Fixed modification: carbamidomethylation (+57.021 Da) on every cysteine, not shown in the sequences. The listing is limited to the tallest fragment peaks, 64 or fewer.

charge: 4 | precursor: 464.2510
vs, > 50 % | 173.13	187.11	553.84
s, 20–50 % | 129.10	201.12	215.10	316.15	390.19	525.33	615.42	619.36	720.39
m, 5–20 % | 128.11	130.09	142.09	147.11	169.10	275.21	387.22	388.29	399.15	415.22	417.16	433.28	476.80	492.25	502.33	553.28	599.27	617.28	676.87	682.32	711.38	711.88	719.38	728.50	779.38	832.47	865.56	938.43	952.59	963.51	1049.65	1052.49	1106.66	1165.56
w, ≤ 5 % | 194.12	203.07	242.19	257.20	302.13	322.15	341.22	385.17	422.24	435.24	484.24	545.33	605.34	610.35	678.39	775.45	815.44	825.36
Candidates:
- TVDVSDMGPSHIINIKK, probability 0.99
Theoretical neutral mass: 1852.9717 Da
From protein: DNA-directed RNA polymerase III subunit RPC4 (POLR3D, P05423)
Residues: 126-142
Residues the ladder does not order: T1-V2
Ions assigned:
y1-H2O	129.10
y1-NH3	130.09
y1	147.11
int(VS-H2O)	169.10
a2	173.13
int(VS)	187.11
b2	201.12
int(SD)	203.07
int(VD)	215.10
int(IK)	242.19
y2-H2O	257.20
y2	275.21
int(DVS)	302.13
b3	316.15
int(PSH)	322.15
int(IIN)	341.22
a4	387.22
y3	388.29
b4	415.22
int(DVSD)	417.16
y7^2	433.28
int(PSHI)	435.24
y8^2	476.80
b5-H2O	484.24
y4	502.33
y9^2	525.33
y10-NH3^2	545.33
y10^2	553.84
b6-H2O	599.27
y11-H2O^2	610.35
y5	615.42
b6	617.28
y11^2	619.36
y12^2	676.87
y13-H2O^2	711.38
y13-H2O^2 13C	711.88
y13^2	720.39
y6	728.50
y7	865.56
y8	952.59
y9	1049.65
y10	1106.66

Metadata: Derived from Homo sapiens. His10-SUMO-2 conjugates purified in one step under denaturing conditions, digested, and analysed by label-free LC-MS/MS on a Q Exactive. The sample: strain: U2OS; treatment: hydroxyurea; time: 2 h; extract: His10-SUMO-2 conjugate purification (denaturing). Digestion: trypsin. Acquired with HCD fragmentation.